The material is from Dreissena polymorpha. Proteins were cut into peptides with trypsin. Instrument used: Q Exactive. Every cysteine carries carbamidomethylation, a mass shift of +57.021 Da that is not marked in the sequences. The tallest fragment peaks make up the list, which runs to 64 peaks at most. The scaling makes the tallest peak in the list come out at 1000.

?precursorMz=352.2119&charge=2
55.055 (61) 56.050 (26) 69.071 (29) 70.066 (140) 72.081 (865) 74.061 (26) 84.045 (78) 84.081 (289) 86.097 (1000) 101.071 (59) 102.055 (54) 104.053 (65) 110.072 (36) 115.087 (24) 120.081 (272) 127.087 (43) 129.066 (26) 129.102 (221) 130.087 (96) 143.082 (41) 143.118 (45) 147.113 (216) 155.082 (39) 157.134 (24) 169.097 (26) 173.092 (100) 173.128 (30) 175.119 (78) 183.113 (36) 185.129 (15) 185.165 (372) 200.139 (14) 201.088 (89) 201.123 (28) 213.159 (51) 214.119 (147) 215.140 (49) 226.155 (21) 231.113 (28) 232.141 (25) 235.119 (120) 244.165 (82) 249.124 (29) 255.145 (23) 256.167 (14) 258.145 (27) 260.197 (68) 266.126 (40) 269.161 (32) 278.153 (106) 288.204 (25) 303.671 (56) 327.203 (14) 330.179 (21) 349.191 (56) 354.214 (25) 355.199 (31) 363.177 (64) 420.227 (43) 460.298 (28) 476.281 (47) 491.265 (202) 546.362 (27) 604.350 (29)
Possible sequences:
1) VIAAAMK (99%)
Precursor mass error: -0.8 ppm | Intensity explained: 64% | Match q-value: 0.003 | From protein: Uncharacterized protein (DPMN_185310, A0A9D4DK61) | Residues: 277-283 | Precursor neutral mass: 702.409 Da
Annotation:
V immonium	72.081
K-NH3 immonium	84.081
L/I immonium	86.097
M immonium	104.053
internal AA-CO	115.087
y1-H2O	129.102
y1-NH3	130.087
internal AA	143.082
y1	147.113
internal IA-CO	157.134
internal IA	185.129
a2	185.165
b2	213.159
internal AAA	214.119
internal IAA	256.167
y2	278.153
internal IAAA	327.203
y3	349.191
y4	420.227
y5	491.265
y6	604.350